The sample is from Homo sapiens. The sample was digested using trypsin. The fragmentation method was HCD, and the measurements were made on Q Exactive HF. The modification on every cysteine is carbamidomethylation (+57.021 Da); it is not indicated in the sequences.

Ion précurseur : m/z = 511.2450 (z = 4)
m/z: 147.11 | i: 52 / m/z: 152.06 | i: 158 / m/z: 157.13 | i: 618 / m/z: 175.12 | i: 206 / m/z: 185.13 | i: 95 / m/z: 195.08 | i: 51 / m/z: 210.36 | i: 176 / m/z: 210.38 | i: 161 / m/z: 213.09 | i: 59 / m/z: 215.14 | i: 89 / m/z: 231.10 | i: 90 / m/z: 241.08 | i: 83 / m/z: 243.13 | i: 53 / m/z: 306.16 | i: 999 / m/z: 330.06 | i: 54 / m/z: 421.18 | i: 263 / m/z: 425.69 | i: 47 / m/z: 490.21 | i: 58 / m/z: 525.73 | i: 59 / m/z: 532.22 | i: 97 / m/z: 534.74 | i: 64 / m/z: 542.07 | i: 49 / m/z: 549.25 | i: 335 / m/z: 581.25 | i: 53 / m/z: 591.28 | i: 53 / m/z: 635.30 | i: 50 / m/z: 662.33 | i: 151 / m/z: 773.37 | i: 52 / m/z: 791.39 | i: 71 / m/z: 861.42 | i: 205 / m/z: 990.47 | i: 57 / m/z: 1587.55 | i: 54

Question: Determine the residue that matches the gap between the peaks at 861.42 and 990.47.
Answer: Observed 129.05, residue mass 129.04, matched to glutamate (E).

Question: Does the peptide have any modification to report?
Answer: No reportable modification.

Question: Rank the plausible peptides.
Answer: ALEEETKNHEAQIQDMR (secure)

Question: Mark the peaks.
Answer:
m/z 175.12: y1
m/z 306.16: y2
m/z 421.18: y3
m/z 549.25: y4
m/z 662.33: y5
m/z 861.42: y7
m/z 990.47: y8
m/z 185.13: b2
m/z 591.28: b10^2
m/z 532.22: y4-NH3
m/z 773.37: y6-NH3
m/z 791.39: y13-H2O^2
m/z 157.13: a2
m/z 213.09: internal-ET-H2O
m/z 215.14: internal-LE-CO
m/z 231.10: internal-ET
m/z 243.13: internal-LE

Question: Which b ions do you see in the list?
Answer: b2 and b10.

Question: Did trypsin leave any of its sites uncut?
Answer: 1, after K7.

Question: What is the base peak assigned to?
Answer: Peak m/z 306.16 -> y2: the last 2 residues (MR), charge 1+.

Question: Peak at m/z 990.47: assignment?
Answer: m/z 990.47 corresponds to y8, i.e. the last 8 residues (EAQIQDMR), charge 1+.